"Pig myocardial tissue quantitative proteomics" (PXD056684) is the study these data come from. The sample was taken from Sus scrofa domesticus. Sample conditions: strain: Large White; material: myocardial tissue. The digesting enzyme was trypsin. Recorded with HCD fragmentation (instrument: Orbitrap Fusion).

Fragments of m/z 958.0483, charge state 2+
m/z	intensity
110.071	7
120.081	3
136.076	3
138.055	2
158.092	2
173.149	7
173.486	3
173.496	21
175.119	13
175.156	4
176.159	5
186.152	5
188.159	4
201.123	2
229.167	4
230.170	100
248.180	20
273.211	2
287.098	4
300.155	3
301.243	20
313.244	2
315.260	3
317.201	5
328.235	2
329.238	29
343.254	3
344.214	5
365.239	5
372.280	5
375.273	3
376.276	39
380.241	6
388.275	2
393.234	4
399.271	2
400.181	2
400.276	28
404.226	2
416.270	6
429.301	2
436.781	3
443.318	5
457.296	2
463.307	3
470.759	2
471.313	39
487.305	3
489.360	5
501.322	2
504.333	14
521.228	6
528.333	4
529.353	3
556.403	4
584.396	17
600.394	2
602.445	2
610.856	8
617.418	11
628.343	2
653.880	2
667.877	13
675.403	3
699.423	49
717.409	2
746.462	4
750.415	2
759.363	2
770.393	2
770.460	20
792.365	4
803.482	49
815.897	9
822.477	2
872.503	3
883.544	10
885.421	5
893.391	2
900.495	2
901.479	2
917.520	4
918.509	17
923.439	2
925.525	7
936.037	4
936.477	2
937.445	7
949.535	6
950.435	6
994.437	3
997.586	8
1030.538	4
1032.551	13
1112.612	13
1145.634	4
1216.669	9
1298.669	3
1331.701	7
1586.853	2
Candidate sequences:
1. (tmt)-VAAIDALNN(deam)GELQK(tmt): high, 99%
Mods: a TMT 6/10/11-plex tag on the N-terminus, deamidation on N9 and a TMT 6/10/11-plex tag on K14; Formula: C78[13C]8H145N19[15N]2O27; Calculated monoisotopic mass: 1914.0828 Da; Precursor error: -0.4 ppm; Bond coverage: 13 of 13; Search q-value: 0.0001; Taxon: Sus scrofa; Neutral mass: 1914.082 Da; Order taken from the database: none
Peak identities: {"230.170": "tag ion", "287.098": "internal NN(deam)G", "300.155": "internal AID", "301.243": "a1", "329.238": "b1", "372.280": "a2", "376.276": "y1", "400.181": "internal LNN(deam)G", "400.276": "b2", "443.318": "a3", "471.313": "b3", "487.305": "y2-NH3", "504.333": "y2", "556.403": "a4", "584.396": "b4", "600.394": "y3-NH3", "617.418": "y3", "699.423": "b5", "746.462": "y4", "770.460": "b6", "803.482": "y5", "883.544": "b7", "900.495": "y6-H2O", "901.479": "y6-NH3", "918.509": "y6", "949.535": "precursor-NH3²⁺", "997.586": "b8", "1032.551": "y7", "1112.612": "b9", "1145.634": "y8", "1216.669": "y9", "1298.669": "b11", "1331.701": "y10", "1586.853": "y13"}